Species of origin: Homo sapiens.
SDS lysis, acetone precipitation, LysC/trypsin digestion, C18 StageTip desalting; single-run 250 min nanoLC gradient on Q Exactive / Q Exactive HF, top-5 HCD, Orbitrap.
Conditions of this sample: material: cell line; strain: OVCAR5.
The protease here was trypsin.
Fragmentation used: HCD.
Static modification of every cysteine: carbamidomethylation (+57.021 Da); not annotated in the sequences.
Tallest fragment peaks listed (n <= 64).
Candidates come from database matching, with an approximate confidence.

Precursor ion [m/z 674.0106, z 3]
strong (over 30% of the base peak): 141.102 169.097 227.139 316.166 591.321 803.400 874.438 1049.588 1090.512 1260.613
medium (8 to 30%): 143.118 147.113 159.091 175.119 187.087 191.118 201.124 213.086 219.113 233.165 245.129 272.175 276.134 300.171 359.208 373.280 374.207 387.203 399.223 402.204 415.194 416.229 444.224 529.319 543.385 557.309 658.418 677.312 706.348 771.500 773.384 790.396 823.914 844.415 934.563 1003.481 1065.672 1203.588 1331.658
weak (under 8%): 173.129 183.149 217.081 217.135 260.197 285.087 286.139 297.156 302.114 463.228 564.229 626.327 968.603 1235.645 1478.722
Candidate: (ac)-ALFPAFAGLSEAPDGGSSRK
Posterior probability: 99%
Calculated monoisotopic mass: 2019.0062 Da
Precursor mass error: +1.9 ppm
Explained intensity: 65%
Labelled peaks:
141.102  internal PA-28
147.113  y1
169.097  internal PA
173.129  internal LS-28
191.118  internal AF-28
201.124  internal LS
213.086  internal PD
217.081  internal SE
217.135  internal FP-28
219.113  internal AF
227.139  b2
245.129  internal FP
276.134  internal FAG
316.166  internal FPA
374.207  b3
387.203  internal PAFA
402.204  y8^2
444.224  internal PAFAG
557.309  internal PAFAGL
591.321  y6
706.348  y7
803.400  y8
823.914  y17^2
874.438  y9
1003.481  y10
1090.512  y11
1203.588  y12
1260.613  y13
1331.658  y14
1478.722  y15